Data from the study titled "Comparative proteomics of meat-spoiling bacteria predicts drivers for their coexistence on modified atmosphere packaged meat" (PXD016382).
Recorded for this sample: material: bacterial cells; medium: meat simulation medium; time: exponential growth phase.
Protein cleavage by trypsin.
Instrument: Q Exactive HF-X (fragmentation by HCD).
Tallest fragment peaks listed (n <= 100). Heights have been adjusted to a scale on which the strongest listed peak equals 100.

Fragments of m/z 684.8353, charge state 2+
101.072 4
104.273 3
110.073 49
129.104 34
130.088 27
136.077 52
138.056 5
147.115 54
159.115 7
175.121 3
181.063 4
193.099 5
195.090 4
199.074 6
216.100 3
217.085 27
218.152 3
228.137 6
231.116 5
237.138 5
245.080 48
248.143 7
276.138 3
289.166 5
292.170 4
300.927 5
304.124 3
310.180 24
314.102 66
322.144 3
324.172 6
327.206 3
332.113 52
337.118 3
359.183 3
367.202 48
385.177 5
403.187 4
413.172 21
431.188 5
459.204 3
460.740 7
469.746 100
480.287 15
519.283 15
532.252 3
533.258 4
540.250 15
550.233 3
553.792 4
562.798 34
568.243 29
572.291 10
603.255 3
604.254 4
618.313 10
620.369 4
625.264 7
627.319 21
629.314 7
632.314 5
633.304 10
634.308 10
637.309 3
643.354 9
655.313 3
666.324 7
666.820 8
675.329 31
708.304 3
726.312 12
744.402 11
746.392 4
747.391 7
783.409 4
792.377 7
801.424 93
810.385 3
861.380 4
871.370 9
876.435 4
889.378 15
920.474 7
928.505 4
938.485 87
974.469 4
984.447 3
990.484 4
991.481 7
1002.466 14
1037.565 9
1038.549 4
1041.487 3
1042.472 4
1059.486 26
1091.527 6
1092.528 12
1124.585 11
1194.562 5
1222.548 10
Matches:
1. DESVHGTYIGYK (almost certain, 99%)
Elemental formula: C61H89N15O21; Error: +14.8 ppm; Observed mass: 1367.656 Da; Order not fixed by the main ion series: none
Labelled peaks:
- 147.12: y1
- 310.18: y2
- 367.20: y3
- 480.29: y4
- 643.35: y5
- 744.40: y6
- 801.42: y7
- 938.49: y8
- 469.75: y8++
- 519.28: y9++
- 1124.59: y10
- 562.80: y10++
- 627.32: y11++
- 245.08: b2
- 332.11: b3
- 568.24: b5
- 625.26: b6
- 726.31: b7
- 889.38: b8
- 1002.47: b9
- 1059.49: b10
- 1222.55: b11
- 129.10: y1-H2O
- 130.09: y1-NH3
- 292.17: y2-H2O
- 783.41: y7-H2O
- 920.47: y8-H2O
- 460.74: y8-H2O++
- 553.79: y10-H2O++
- 618.31: y11-H2O++
- 314.10: b3-H2O
- 413.17: b4-H2O
- 550.23: b5-H2O
- 708.30: b7-H2O
- 871.37: b8-H2O
- 984.45: b9-H2O
- 217.09: a2
- 540.25: a5
- 861.38: a8
- 974.47: a9
- 1194.56: a11
- 195.09: HG internal
- 237.14: VH internal
- 322.14: GTY internal
- 324.17: SVH internal
- 459.20: HGTY internal
- 110.07: immonium H
- 136.08: immonium Y